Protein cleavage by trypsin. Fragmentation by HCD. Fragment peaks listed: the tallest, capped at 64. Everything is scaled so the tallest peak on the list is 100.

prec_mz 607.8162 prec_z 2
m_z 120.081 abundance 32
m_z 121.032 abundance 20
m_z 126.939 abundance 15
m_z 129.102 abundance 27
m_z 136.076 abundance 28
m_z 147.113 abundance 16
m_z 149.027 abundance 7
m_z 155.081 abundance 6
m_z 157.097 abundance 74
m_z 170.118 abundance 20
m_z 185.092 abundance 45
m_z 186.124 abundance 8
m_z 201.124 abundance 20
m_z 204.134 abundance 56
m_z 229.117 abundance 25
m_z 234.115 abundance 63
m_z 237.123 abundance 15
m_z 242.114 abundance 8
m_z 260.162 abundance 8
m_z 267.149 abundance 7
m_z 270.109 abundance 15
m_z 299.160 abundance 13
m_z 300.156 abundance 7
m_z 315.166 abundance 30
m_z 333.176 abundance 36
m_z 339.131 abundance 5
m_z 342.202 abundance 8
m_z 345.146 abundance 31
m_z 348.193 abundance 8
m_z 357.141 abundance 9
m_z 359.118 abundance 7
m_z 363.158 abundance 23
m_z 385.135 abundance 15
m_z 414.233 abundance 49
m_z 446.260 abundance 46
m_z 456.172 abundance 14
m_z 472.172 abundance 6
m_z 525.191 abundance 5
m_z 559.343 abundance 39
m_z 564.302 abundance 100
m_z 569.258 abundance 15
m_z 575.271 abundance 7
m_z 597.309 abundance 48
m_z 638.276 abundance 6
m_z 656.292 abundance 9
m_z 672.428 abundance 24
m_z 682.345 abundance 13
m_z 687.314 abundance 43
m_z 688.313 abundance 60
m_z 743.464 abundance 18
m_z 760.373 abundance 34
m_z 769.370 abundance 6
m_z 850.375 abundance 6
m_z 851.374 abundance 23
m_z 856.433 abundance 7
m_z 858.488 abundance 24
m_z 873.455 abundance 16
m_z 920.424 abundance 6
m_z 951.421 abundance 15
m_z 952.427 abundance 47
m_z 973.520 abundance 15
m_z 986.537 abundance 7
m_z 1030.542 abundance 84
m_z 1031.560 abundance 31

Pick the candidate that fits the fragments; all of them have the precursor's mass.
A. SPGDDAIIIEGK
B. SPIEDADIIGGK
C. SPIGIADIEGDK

SPGDDAIIIEGK, candidate A.

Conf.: high
Ion assignments:
147.113: y1
204.134: y2
333.176: y3
446.260: y4
559.343: y5
672.428: y6
743.464: y7
858.488: y8
973.520: y9
1030.542: y10
564.302: y11^2+
185.092: b2
242.114: b3
357.141: b4
472.172: b5
656.292: b7
769.370: b8
129.102: y1-18
186.124: y2-18
315.166: y3-18
339.131: b4-18
525.191: b6-18
638.276: b7-18
157.097: a2
155.081: internal-PG
270.109: internal-PGD
300.156: internal-DAI
359.118: internal-GDDA
385.135: internal-PGDD
456.172: internal-PGDDA
569.258: internal-PGDDAI